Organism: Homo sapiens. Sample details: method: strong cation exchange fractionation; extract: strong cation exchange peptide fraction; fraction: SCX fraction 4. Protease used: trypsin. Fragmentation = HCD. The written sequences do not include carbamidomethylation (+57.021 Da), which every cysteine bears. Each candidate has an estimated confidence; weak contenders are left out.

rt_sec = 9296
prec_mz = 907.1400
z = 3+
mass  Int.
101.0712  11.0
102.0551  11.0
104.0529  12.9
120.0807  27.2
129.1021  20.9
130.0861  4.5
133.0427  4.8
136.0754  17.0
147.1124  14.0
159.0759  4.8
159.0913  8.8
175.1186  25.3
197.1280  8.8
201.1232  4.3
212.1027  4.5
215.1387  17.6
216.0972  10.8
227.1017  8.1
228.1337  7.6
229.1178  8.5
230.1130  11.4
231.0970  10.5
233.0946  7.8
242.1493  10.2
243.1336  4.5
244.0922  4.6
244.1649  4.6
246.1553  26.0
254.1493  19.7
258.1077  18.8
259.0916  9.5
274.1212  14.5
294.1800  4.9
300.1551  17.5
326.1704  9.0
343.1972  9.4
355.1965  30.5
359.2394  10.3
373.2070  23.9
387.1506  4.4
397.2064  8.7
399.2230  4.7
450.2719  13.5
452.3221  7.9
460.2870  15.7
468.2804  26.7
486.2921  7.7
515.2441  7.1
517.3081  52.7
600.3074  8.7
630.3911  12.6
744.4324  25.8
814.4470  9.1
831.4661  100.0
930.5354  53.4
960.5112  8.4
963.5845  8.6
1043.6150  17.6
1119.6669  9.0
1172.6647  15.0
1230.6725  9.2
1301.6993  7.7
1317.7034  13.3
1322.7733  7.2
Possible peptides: {"GTITIQDTGIGMTQEELVSNLGTIAR via the M+1 peak": "probable, 90%"}
Monoisotopic mass: 2717.3906 Da
Matched intensity: 71%
Backbone bonds with an ion: 15 of 25
Measured neutral mass: 2718.398 Da (M+1 peak)
Explained peaks:
101.0712	imm Q
102.0551	imm E
104.0529	imm M
159.0759	b(2)
175.1186	y(1)
197.1280	internal TI-18
212.1027	internal TQ-18
215.1387	internal TI
216.0972	internal QD-28
228.1337	internal NL
230.1130	internal TQ
231.0970	internal EE-28
233.0946	internal MT
242.1493	internal IQ
243.1336	internal EL
244.0922	internal QD
244.1649	a(3)
246.1553	y(2)
254.1493	b(3)-18
258.1077	internal QE
259.0916	internal EE
343.1972	internal TIQ
355.1965	b(4)-18
359.2394	y(3)
373.2070	b(4)
387.1506	internal QEE
460.2870	y(4)
468.2804	b(5)-18
486.2921	b(5)
517.3081	y(5)
630.3911	y(6)
744.4324	y(7)
814.4470	y(8)-17
831.4661	y(8)
930.5354	y(9)
1043.6150	y(10)
1172.6647	y(11)
1301.6993	y(12)